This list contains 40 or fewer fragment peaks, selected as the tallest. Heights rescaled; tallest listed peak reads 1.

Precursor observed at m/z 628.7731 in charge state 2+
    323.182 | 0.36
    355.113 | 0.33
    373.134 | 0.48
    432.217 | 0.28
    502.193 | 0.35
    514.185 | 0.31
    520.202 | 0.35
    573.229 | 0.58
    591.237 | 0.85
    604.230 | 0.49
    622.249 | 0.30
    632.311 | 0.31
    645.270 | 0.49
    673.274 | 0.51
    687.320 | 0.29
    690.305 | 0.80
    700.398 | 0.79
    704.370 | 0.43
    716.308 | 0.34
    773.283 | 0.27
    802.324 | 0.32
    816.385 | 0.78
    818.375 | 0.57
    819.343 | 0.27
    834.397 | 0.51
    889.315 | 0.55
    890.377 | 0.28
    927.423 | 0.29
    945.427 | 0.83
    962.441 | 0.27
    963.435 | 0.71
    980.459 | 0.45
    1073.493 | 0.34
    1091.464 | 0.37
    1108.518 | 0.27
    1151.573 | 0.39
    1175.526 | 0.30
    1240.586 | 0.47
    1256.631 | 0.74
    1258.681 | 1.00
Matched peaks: 373.134 [b3] | 520.202 [b4] | 591.237 [b5] | 690.305 [b6] | 819.343 [b7] | 890.377 [b8] | 980.459 [y9-H2O] | 502.193 [b4-H2O] | 573.229 [b5-H2O] | 673.274 [b6-NH3] | 802.324 [b7-NH3] | 432.217 [internal NFAV]
Peptide: EENFAVEAANY
Certainty: very high
Mods: none; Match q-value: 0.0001; Protein's organism: Homo sapiens; Precursor neutral mass: 1255.532 Da; Residues the ladder does not order: E1-N3, A9-Y11

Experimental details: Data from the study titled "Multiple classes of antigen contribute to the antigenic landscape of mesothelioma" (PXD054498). The sample originates from Homo sapiens. Sample details: material: pleural effusion cells; clinical group: epithelioid malignant pleural mesothelioma; extract: HLA class I peptides (W6/32 immunoprecipitation). Measurement was carried out with no protease digestion. Mass spectrometer used: Bruker Daltonics timsTOF series.